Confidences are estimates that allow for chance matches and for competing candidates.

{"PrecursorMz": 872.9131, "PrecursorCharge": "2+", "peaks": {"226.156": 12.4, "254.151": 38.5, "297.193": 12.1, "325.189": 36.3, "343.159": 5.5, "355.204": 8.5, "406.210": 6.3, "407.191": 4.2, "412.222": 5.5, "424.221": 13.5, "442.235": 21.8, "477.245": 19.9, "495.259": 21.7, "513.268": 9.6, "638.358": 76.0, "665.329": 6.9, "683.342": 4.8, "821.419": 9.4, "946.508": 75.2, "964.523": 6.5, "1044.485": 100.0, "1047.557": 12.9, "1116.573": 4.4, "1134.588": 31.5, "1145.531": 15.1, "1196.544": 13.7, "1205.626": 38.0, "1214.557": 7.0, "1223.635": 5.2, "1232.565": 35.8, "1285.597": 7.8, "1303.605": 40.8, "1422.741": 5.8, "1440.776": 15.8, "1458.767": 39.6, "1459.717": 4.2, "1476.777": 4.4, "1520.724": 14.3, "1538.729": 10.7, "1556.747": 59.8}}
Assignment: STPGVASTPQT(+79.97)PVSSSR(+6.02) [very high]
Mods: phosphorylation on T11 and a heavy SILAC label on R17
Elemental formula: C62[13C]6H116N21O30P
Theoretical neutral mass: 1743.8136 Da
Error: -1.1 ppm
Explained intensity: 83%
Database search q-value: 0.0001
Protein match: Myb/SANT-like DNA-binding domain-containing protein 7 (MSANTD7, A0A1W2PQ72)
Protein positions: 233-249
Measured neutral mass: 1743.812 Da
Explained peaks:
355.204 y3
638.358 y6
1044.485 y9
1145.531 y10
1232.565 y11
1556.747 y15
343.159 b4
442.235 b5
513.268 b6
1303.605 b13
946.508 y9-H3PO4
1047.557 y10-H3PO4
1134.588 y11-H3PO4
1214.557 y11-H2O
1458.767 y15-H3PO4
1538.729 y15-H2O
424.221 b5-H2O
495.259 b6-H2O
683.342 b8-H2O
1205.626 b13-H3PO4
1285.597 b13-H2O
254.151 internal-PGV
325.189 internal-PGVA
412.222 internal-PGVAS

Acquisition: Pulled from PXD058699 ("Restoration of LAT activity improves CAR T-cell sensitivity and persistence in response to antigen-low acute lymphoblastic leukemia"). Sample origin: Homo sapiens. SDS/TCEP lysis, SP3 digestion with Lys-C/trypsin, TiO2 then Fe-NTA phosphopeptide enrichment, high-pH C18 fractionation into 12 concatenated fractions; SILAC (light/medium/heavy) analysed on Q Exactive HF-X. Enzymatic digestion was performed using trypsin. Instrument: Q Exactive HF-X. Where isotope peaks gave a fragment's charge, it was converted to its singly charged m/z.